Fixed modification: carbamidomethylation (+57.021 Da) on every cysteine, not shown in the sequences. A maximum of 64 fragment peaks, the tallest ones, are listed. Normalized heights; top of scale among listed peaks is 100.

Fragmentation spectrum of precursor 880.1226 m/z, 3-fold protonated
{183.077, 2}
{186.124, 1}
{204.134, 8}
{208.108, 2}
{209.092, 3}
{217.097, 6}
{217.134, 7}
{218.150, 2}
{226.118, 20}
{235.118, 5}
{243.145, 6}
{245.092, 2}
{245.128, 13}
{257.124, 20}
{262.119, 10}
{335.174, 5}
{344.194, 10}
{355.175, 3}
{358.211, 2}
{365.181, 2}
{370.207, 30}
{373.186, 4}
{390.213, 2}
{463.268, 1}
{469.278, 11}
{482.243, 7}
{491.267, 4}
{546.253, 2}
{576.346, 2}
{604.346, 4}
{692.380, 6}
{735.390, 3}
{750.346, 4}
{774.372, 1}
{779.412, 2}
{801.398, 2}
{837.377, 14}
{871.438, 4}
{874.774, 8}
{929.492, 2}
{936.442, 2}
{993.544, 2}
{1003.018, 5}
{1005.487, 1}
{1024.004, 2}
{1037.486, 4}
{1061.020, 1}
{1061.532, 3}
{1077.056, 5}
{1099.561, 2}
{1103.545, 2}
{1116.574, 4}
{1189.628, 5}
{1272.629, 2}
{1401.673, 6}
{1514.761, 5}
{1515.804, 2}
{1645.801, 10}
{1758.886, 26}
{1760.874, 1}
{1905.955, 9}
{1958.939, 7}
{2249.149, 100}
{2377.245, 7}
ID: unassigned
Observed mass: 2637.346 Da

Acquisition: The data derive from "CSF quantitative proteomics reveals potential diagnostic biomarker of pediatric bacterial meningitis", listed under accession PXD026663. The sample material stems from Homo sapiens. Sample conditions: material: cerebrospinal fluid. The digesting enzyme was trypsin. These spectra were measured on Q Exactive. Fragment peaks have been charge-reduced to 1+ wherever their charge could be determined.